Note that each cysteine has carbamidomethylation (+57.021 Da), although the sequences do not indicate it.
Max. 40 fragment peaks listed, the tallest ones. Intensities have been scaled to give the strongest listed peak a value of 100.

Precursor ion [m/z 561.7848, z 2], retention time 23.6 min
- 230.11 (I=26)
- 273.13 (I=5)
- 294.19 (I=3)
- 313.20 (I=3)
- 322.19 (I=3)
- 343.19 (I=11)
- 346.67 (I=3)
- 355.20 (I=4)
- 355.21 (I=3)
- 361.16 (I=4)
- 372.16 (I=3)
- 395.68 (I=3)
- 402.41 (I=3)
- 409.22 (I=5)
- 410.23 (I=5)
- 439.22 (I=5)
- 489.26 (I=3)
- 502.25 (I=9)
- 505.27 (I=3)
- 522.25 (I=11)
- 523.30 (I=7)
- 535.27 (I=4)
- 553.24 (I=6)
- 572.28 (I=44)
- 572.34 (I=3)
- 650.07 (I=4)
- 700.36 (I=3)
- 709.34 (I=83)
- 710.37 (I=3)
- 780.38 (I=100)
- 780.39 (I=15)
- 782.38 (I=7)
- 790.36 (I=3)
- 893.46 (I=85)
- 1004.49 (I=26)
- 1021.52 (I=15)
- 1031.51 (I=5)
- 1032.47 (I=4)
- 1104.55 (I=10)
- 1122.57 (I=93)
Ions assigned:
y3 +FSR 409.22
y4 +Y 572.28
y5 +H 709.34
y6 +A 780.38
y7 +I 893.46
y8 +Q 1021.52
b2 +TQ 230.11
b3 +I 343.19
y8-NH3 1004.49
y8-H2O++ 502.25
precursor 1122.57
int. AHY 372.16
What it could be: {"TQIAHYFSR": "99%"}
Mass error: -6.0 ppm
Explained intensity: 79%
Bond coverage: 6 of 8
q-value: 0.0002
Protein match: Phosphoribosyl-AMP cyclohydrolase (hisI, B8GZS0)
Residues: 60-68
Observed mass: 1121.555 Da

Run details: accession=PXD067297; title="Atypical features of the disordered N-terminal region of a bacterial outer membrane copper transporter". The sample was prepared from Caulobacter vibrioides NA1000. Recorded for this sample: strain: NA1000; medium: PYE. The digest was prepared with trypsin. The spectra were recorded on timsTOF Pro.